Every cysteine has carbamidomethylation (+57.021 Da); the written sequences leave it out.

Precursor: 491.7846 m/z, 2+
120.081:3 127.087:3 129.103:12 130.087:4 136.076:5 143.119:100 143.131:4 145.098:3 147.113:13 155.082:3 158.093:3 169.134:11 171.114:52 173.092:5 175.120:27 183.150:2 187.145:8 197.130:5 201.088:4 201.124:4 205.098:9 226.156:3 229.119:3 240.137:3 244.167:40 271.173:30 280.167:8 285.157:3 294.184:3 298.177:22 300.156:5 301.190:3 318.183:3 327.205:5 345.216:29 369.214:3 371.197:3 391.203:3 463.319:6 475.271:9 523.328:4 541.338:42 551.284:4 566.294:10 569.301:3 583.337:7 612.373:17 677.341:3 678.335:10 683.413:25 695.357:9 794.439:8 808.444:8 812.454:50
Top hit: AVEAAPVTPK (prob. 99%)
Mods: none; Molecular formula: C44H75N11O14; Precursor mass error: +5.2 ppm; Backbone bonds with an ion: 7 of 9; Precursor neutral mass: 981.555 Da; Residues whose order the peaks leave open: A1-V2, P6-V7
Explained peaks: y1 (147.113), y2 (244.167), y3 (345.216), y5 (541.338), y5^2+ (271.173), y6 (612.373), y7 (683.413), y8 (812.454), b2 (171.114), b3 (300.156), b4 (371.197), y1-H2O (129.103), y1-NH3 (130.087), y2-H2O (226.156), y3-H2O (327.205), y5-H2O (523.328), y6-NH3^2+ (298.177), y8-H2O (794.439), a2 (143.119), PV-CO internal (169.134), EA-CO internal (173.092), PV internal (197.130), EA internal (201.088), VT internal (201.124), VE internal (229.119), AAP internal (240.137), APVT internal (369.214)

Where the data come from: The origin of the sample is Arabidopsis thaliana. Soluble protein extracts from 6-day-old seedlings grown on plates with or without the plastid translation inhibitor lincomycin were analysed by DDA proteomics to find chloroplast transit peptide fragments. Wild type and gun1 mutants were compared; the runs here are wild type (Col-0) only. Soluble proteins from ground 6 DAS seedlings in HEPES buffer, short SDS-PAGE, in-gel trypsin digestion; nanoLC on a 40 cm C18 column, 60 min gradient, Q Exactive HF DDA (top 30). Digestion: trypsin.